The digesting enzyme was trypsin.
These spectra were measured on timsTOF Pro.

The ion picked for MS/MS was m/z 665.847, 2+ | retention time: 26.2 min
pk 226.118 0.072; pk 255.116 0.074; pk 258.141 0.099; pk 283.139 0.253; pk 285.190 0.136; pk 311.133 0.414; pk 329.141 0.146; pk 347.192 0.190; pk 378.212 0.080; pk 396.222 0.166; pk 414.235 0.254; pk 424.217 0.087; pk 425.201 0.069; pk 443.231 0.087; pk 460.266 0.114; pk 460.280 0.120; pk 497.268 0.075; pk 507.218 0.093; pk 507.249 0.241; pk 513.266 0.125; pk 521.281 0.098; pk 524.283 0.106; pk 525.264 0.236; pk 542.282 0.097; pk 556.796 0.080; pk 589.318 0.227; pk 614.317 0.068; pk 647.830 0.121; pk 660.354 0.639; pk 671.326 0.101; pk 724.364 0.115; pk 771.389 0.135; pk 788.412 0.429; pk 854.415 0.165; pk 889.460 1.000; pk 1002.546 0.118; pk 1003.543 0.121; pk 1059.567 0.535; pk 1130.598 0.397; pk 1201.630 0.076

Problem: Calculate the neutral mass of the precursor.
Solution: From (m/z − 1.00728) × 2 we get 1329.679 Da.

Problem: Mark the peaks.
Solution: y8 889.46; y6 660.35; y10 1059.57; y7 788.41; b4-H2O 311.13; y11 1130.60; internal LTQA 414.24; b6-H2O 525.26; y5 589.32; y3 347.19; b4 329.14; y7-NH3 771.39; y9 M+1 1003.54; y4 460.28; y9 1002.55; b8-H2O 724.36; b7 671.33; y2-H2O 258.14; y10-H2O++ 521.28; b5-H2O 424.22; y11-H2O++ 556.80; y12 1201.63

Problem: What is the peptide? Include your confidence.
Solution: EAAGLTQAELAEK
Confidence: near certain

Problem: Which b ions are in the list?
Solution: b4 and b7.

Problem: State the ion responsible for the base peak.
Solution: m/z 889.460, ion y8, the last 8 residues (TQAELAEK), charge 1+.

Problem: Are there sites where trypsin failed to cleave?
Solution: None present.